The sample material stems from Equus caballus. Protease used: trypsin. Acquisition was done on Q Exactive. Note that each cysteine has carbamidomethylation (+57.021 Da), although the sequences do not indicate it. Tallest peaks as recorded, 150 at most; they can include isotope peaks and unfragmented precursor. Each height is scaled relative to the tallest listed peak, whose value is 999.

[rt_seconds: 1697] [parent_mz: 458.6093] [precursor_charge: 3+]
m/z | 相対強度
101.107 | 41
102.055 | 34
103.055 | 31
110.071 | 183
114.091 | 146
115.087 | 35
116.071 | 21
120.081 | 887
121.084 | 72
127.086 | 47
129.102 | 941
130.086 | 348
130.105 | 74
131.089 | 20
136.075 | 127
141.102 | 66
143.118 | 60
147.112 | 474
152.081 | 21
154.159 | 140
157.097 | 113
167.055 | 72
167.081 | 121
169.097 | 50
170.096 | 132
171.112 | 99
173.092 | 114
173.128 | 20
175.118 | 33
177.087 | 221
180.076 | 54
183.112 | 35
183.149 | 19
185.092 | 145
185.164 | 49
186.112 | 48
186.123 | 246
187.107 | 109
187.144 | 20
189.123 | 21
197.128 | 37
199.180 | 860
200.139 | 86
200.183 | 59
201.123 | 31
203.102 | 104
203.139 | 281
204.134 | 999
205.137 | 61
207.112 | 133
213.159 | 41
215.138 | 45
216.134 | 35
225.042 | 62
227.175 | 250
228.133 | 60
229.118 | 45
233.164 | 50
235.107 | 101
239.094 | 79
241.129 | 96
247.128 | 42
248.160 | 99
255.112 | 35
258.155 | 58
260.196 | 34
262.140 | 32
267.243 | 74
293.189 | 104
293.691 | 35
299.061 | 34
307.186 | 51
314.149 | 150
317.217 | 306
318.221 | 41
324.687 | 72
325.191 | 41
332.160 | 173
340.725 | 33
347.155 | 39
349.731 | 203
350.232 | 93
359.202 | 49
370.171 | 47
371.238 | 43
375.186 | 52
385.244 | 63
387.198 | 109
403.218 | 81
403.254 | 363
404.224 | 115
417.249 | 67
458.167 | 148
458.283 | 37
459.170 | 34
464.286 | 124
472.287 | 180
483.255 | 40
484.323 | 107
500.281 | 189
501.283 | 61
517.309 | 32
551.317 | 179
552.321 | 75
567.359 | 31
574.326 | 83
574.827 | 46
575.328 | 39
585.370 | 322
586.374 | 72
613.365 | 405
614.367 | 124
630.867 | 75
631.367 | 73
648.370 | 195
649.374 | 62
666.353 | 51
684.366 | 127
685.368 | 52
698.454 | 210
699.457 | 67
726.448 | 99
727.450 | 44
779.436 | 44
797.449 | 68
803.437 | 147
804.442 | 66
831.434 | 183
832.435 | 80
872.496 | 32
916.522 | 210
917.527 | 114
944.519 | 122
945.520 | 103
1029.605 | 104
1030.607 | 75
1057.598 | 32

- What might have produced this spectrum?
  LLTRELPSFLGK, 99%

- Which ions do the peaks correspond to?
  y(2)	204.134
y(1)-H2O	129.102
Imm-F	120.081
a(2)	199.180
y(1)	147.112
b(5)	613.365
y(1)-NH3	130.086
a(5)	585.370
y(3)	317.217
b(2)	227.175
y(2)-H2O	186.123
a(6)	698.454
y(6)	648.370
internal LTRE	500.281
y(5)	551.317
internal PSF	332.160
internal PSF-H2O	314.149
internal PS	185.092
internal SF-CO	207.112
b(5) isotope	614.367
y(4)	464.286
internal PS-H2O	167.081
internal PS-CO	157.097
internal TRE	387.198
y(2)-NH3	187.107
b(4)	484.323
a(9)	1029.605
internal SF	235.107
internal LG	171.112
b(6)	726.448
y(10)^2	574.326
y(5) isotope	552.321
y(11)^2	630.867
a(9) isotope	1030.607
y(1)-H2O isotope	130.105
y(11)^2 isotope	631.367
a(5) isotope	586.374
y(6)^2	324.687
Imm-F isotope	121.084
a(6) isotope	699.457
y(6) isotope	649.374
y(2) isotope	205.137
internal LTRE isotope	501.283
internal LG-CO	143.118
a(2) isotope	200.183
internal TR	258.155
b(5)^2	307.186
y(10)^2 isotope	574.827
internal LT	215.138
b(6) isotope	727.450
internal LTR	371.238
Imm-K	101.107
y(3) isotope	318.221
y(6)^2 isotope	325.191
y(10)^2 2nd isotope	575.328
internal LT-H2O	197.128
Imm-E	102.055
b(9)	1057.598
y(1)-NH3 isotope	131.089
internal LT-CO	187.144

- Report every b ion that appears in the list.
  b2, b4, b5, b6 and b9.